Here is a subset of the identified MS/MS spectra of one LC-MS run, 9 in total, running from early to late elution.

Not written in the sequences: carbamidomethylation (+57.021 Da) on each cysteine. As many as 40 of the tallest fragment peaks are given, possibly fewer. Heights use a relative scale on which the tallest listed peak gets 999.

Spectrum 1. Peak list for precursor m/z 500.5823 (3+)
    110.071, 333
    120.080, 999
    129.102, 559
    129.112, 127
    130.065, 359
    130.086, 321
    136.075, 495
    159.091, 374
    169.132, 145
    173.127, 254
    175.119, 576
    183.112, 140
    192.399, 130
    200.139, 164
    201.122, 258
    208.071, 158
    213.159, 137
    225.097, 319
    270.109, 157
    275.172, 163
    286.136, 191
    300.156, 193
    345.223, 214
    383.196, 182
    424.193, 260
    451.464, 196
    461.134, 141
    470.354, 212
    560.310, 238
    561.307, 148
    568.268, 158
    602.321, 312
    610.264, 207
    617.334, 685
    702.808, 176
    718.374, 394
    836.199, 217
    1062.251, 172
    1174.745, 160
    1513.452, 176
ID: SHGAAWATTGSQGLR
Assignment confidence: 0.99
Peaks accounted for:
    110.071, 333 = H immonium
    120.080, 999 = ?
    129.102, 559 = ?
    129.112, 127 = R immonium
    130.065, 359 = ?
    130.086, 321 = ?
    136.075, 495 = ?
    159.091, 374 = W immonium
    169.132, 145 = ?
    173.127, 254 = ?
    175.119, 576 = y1
    183.112, 140 = ?
    192.399, 130 = ?
    200.139, 164 = ?
    201.122, 258 = ?
    208.071, 158 = ?
    213.159, 137 = ?
    225.097, 319 = b2
    270.109, 157 = ?
    275.172, 163 = ?
    286.136, 191 = ?
    300.156, 193 = ?
    345.223, 214 = y3
    383.196, 182 = ?
    424.193, 260 = b5
    451.464, 196 = ?
    461.134, 141 = ?
    470.354, 212 = ?
    560.310, 238 = y5
    561.307, 148 = ?
    568.268, 158 = ?
    602.321, 312 = ?
    610.264, 207 = b6
    617.334, 685 = y6
    702.808, 176 = ?
    718.374, 394 = y7
    836.199, 217 = ?
    1062.251, 172 = ?
    1174.745, 160 = ?
    1513.452, 176 = ?

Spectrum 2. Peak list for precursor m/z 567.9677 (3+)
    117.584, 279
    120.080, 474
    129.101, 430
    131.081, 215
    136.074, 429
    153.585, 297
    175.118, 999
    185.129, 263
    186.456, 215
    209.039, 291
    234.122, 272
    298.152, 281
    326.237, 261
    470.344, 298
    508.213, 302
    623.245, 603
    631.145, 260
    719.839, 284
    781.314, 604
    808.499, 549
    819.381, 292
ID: LKRPALELSADSMDR
Assignment confidence: 0.90
Peaks accounted for:
    117.584, 279 = ?
    120.080, 474 = ?
    129.101, 430 = ?
    131.081, 215 = ?
    136.074, 429 = ?
    153.585, 297 = ?
    175.118, 999 = y1
    185.129, 263 = ?
    186.456, 215 = ?
    209.039, 291 = ?
    234.122, 272 = ?
    298.152, 281 = ?
    326.237, 261 = ?
    470.344, 298 = ?
    508.213, 302 = y4
    623.245, 603 = y5
    631.145, 260 = ?
    719.839, 284 = ?
    781.314, 604 = y7
    808.499, 549 = b7
    819.381, 292 = ?

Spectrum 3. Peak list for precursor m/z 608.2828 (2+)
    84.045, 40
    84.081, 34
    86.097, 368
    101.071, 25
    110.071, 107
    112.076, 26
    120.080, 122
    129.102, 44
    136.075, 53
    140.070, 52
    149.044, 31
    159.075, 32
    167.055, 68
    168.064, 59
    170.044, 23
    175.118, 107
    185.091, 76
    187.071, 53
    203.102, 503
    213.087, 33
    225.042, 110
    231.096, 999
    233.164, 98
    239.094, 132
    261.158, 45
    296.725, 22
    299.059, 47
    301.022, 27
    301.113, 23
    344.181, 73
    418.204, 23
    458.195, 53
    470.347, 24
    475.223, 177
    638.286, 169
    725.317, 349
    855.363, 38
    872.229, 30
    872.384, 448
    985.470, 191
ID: TEIFSYGGGER
Assignment confidence: 0.99
Peaks accounted for:
    84.045, 40 = E-H2O immonium
    84.081, 34 = ?
    86.097, 368 = L/I immonium
    101.071, 25 = ?
    110.071, 107 = ?
    112.076, 26 = ?
    120.080, 122 = F immonium
    129.102, 44 = ?
    136.075, 53 = Y immonium
    140.070, 52 = ?
    149.044, 31 = ?
    159.075, 32 = internal-GE-CO
    167.055, 68 = ?
    168.064, 59 = ?
    170.044, 23 = ?
    175.118, 107 = y1
    185.091, 76 = ?
    187.071, 53 = internal-GE
    203.102, 503 = a2
    213.087, 33 = b2-H2O
    225.042, 110 = ?
    231.096, 999 = b2
    233.164, 98 = internal-IF-CO
    239.094, 132 = ?
    261.158, 45 = internal-IF
    296.725, 22 = ?
    299.059, 47 = ?
    301.022, 27 = ?
    301.113, 23 = internal-GGGE
    344.181, 73 = b3
    418.204, 23 = y4
    458.195, 53 = y5-NH3
    470.347, 24 = ?
    475.223, 177 = y5
    638.286, 169 = y6
    725.317, 349 = y7
    855.363, 38 = y8-NH3
    872.229, 30 = ?
    872.384, 448 = y8
    985.470, 191 = y9

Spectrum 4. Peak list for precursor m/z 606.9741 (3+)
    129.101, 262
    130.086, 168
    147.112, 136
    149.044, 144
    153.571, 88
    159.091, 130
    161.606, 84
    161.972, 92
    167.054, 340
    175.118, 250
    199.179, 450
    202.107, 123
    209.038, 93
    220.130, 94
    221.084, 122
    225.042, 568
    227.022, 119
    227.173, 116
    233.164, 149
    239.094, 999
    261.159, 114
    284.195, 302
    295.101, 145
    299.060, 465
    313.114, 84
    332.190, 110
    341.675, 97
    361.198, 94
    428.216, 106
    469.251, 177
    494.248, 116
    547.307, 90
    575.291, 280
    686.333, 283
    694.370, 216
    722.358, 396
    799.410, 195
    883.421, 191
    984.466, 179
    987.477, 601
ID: GRDVFFLTGLDEHGQK
Assignment confidence: 0.90
Peaks accounted for:
    129.101, 262 = y1-H2O
    130.086, 168 = y1-NH3
    147.112, 136 = y1
    149.044, 144 = ?
    153.571, 88 = ?
    159.091, 130 = ?
    161.606, 84 = ?
    161.972, 92 = ?
    167.054, 340 = ?
    175.118, 250 = ?
    199.179, 450 = ?
    202.107, 123 = ?
    209.038, 93 = ?
    220.130, 94 = ?
    221.084, 122 = ?
    225.042, 568 = ?
    227.022, 119 = ?
    227.173, 116 = ?
    233.164, 149 = ?
    239.094, 999 = ?
    261.159, 114 = ?
    284.195, 302 = ?
    295.101, 145 = ?
    299.060, 465 = ?
    313.114, 84 = ?
    332.190, 110 = y3
    341.675, 97 = ?
    361.198, 94 = ?
    428.216, 106 = b4
    469.251, 177 = y4
    494.248, 116 = ?
    547.307, 90 = ?
    575.291, 280 = b5
    686.333, 283 = ?
    694.370, 216 = ?
    722.358, 396 = b6
    799.410, 195 = ?
    883.421, 191 = y8
    984.466, 179 = y9
    987.477, 601 = ?

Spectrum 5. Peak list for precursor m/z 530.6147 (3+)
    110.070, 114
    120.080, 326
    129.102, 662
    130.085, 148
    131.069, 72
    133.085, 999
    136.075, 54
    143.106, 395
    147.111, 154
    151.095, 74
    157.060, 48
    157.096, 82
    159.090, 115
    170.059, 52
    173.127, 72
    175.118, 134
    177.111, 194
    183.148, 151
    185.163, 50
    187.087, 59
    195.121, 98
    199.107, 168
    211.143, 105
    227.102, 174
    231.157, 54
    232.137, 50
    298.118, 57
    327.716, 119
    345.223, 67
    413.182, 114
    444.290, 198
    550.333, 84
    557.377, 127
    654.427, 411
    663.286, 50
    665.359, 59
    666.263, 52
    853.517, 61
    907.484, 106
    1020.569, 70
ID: MMGFQAAGAAPIVLGR
Assignment confidence: 0.99
Peaks accounted for:
    110.070, 114 = ?
    120.080, 326 = F immonium
    129.102, 662 = ?
    130.085, 148 = ?
    131.069, 72 = ?
    133.085, 999 = ?
    136.075, 54 = ?
    143.106, 395 = ?
    147.111, 154 = ?
    151.095, 74 = ?
    157.060, 48 = ?
    157.096, 82 = ?
    159.090, 115 = ?
    170.059, 52 = ?
    173.127, 72 = ?
    175.118, 134 = y1
    177.111, 194 = ?
    183.148, 151 = ?
    185.163, 50 = ?
    187.087, 59 = ?
    195.121, 98 = ?
    199.107, 168 = ?
    211.143, 105 = ?
    227.102, 174 = ?
    231.157, 54 = ?
    232.137, 50 = y2
    298.118, 57 = ?
    327.716, 119 = y6++
    345.223, 67 = y3
    413.182, 114 = ?
    444.290, 198 = y4
    550.333, 84 = ?
    557.377, 127 = y5
    654.427, 411 = y6
    663.286, 50 = ?
    665.359, 59 = ?
    666.263, 52 = b6
    853.517, 61 = y9
    907.484, 106 = ?
    1020.569, 70 = ?

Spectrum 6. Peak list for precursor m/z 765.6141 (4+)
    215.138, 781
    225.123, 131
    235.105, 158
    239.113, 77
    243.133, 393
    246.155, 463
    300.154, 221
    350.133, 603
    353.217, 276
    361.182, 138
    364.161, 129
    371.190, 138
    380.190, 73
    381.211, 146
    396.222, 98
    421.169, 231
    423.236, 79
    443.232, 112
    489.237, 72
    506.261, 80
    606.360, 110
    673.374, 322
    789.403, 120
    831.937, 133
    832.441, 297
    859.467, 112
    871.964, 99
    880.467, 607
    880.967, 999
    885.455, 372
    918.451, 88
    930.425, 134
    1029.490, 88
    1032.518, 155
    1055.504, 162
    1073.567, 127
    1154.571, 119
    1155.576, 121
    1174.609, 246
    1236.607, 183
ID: EIGVMPEHPGPPPENNQGFFPDHLFTR
Assignment confidence: 0.90
Peaks accounted for:
    215.138, 781 = a2
    225.123, 131 = b2-H2O
    235.105, 158 = ?
    239.113, 77 = ?
    243.133, 393 = b2
    246.155, 463 = ?
    300.154, 221 = b3
    350.133, 603 = ?
    353.217, 276 = ?
    361.182, 138 = ?
    364.161, 129 = internal-PEH
    371.190, 138 = ?
    380.190, 73 = ?
    381.211, 146 = b4-H2O
    396.222, 98 = ?
    421.169, 231 = ?
    423.236, 79 = y3
    443.232, 112 = y7++
    489.237, 72 = ?
    506.261, 80 = ?
    606.360, 110 = ?
    673.374, 322 = y5
    789.403, 120 = ?
    831.937, 133 = ?
    832.441, 297 = ?
    859.467, 112 = ?
    871.964, 99 = ?
    880.467, 607 = ?
    880.967, 999 = ?
    885.455, 372 = y7
    918.451, 88 = ?
    930.425, 134 = ?
    1029.490, 88 = b10-H2O
    1032.518, 155 = y8
    1055.504, 162 = ?
    1073.567, 127 = ?
    1154.571, 119 = ?
    1155.576, 121 = ?
    1174.609, 246 = ?
    1236.607, 183 = y10
Probably co-isolated: AYDALPPGGALIVHESLIDDAR/3 at m/z 765.06, with b2 235.105, y2 246.155, b3 350.133, y3 361.182, b4 421.169, y7 789.403, y8 918.451, y9 1055.504, y10 1154.571

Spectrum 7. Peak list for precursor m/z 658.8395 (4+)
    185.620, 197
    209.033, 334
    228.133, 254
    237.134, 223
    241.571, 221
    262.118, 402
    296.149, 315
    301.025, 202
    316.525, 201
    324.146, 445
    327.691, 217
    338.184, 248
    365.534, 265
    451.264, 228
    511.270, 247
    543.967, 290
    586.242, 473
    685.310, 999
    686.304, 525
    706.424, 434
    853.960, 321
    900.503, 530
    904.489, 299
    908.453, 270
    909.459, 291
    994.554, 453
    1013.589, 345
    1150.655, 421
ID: HWFDVVQDQDLVHLGHAALLYR
Assignment confidence: 0.90
Peaks accounted for:
    185.620, 197 = ?
    209.033, 334 = ?
    228.133, 254 = internal-VQ
    237.134, 223 = internal-VH
    241.571, 221 = ?
    262.118, 402 = ?
    296.149, 315 = a2
    301.025, 202 = ?
    316.525, 201 = ?
    324.146, 445 = b2
    327.691, 217 = ?
    338.184, 248 = y2
    365.534, 265 = ?
    451.264, 228 = y3
    511.270, 247 = ?
    543.967, 290 = ?
    586.242, 473 = b4
    685.310, 999 = b5
    686.304, 525 = ?
    706.424, 434 = y6
    853.960, 321 = ?
    900.503, 530 = y8
    904.489, 299 = ?
    908.453, 270 = ?
    909.459, 291 = ?
    994.554, 453 = ?
    1013.589, 345 = y9
    1150.655, 421 = y10

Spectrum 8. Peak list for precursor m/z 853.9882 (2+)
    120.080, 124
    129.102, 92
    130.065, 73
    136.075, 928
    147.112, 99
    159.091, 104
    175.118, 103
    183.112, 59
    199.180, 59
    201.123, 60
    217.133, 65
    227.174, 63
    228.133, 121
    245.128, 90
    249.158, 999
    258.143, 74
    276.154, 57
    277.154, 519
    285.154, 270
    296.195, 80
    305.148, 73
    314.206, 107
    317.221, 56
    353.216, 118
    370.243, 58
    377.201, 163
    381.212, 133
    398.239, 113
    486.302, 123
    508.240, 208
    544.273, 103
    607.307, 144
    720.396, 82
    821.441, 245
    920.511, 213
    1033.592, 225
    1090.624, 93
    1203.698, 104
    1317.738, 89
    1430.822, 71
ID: YILNGLLVTLVMTEK
Assignment confidence: 0.99
Peaks accounted for:
    120.080, 124 = ?
    129.102, 92 = y1-H2O
    130.065, 73 = ?
    136.075, 928 = Y immonium
    147.112, 99 = y1
    159.091, 104 = ?
    175.118, 103 = ?
    183.112, 59 = internal-VT-H2O
    199.180, 59 = internal-IL-CO
    201.123, 60 = internal-VT
    217.133, 65 = ?
    227.174, 63 = internal-IL
    228.133, 121 = internal-LN
    245.128, 90 = ?
    249.158, 999 = a2
    258.143, 74 = y2-H2O
    276.154, 57 = y2
    277.154, 519 = b2
    285.154, 270 = internal-LNG
    296.195, 80 = internal-LVT-H2O
    305.148, 73 = ?
    314.206, 107 = internal-LVT
    317.221, 56 = ?
    353.216, 118 = ?
    370.243, 58 = ?
    377.201, 163 = y3
    381.212, 133 = ?
    398.239, 113 = internal-ILNG
    486.302, 123 = ?
    508.240, 208 = y4
    544.273, 103 = b5-NH3
    607.307, 144 = y5
    720.396, 82 = y6
    821.441, 245 = y7
    920.511, 213 = y8
    1033.592, 225 = y9
    1090.624, 93 = ?
    1203.698, 104 = y11
    1317.738, 89 = y12
    1430.822, 71 = y13

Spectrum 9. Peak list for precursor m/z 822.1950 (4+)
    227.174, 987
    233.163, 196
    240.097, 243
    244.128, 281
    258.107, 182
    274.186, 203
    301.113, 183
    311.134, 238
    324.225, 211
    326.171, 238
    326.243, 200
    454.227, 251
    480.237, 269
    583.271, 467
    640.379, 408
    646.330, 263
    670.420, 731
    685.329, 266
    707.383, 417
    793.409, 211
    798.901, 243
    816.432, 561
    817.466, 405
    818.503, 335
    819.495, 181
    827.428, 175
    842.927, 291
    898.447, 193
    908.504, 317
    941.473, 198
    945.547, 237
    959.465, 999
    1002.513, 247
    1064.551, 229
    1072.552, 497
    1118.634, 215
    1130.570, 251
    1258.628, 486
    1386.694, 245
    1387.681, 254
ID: LIVPDLQEPILIEQAQVQWIHDQTFGVR
Assignment confidence: 0.90
Peaks accounted for:
    227.174, 987 = b2
    233.163, 196 = ?
    240.097, 243 = internal-QE-H2O
    244.128, 281 = ?
    258.107, 182 = internal-QE
    274.186, 203 = y2
    301.113, 183 = ?
    311.134, 238 = ?
    324.225, 211 = internal-PIL
    326.171, 238 = internal-PDL
    326.243, 200 = b3
    454.227, 251 = internal-PDLQ
    480.237, 269 = y8++
    583.271, 467 = internal-PDLQE
    640.379, 408 = ?
    646.330, 263 = ?
    670.420, 731 = ?
    685.329, 266 = y11-NH3++
    707.383, 417 = y6
    793.409, 211 = ?
    798.901, 243 = y13-NH3++
    816.432, 561 = ?
    817.466, 405 = ?
    818.503, 335 = ?
    819.495, 181 = ?
    827.428, 175 = ?
    842.927, 291 = y14++
    898.447, 193 = y15-NH3++
    908.504, 317 = b8
    941.473, 198 = ?
    945.547, 237 = ?
    959.465, 999 = y8
    1002.513, 247 = ?
    1064.551, 229 = ?
    1072.552, 497 = y9
    1118.634, 215 = b10
    1130.570, 251 = ?
    1258.628, 486 = y10
    1386.694, 245 = y11
    1387.681, 254 = ?

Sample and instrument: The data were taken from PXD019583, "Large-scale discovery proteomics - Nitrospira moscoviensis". The sample originates from Nitrospira moscoviensis. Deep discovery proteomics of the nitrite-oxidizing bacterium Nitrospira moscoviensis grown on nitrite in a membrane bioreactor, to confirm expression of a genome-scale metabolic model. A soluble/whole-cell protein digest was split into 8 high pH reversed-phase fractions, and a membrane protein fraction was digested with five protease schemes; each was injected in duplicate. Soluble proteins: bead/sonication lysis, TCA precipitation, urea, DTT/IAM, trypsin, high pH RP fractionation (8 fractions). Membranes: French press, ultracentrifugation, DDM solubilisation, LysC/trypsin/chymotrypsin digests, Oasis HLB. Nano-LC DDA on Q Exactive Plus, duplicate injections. The sample: run type: fraction series; strain: M-1; genome: NZ_CP011801.1; material: cells; medium: NOB mineral salts medium with nitrite; setting: membrane bioreactor, steady state; extract: soluble protein fraction, high pH reversed-phase fractionated; fraction: high pH fraction 8. Protease for the digest: trypsin.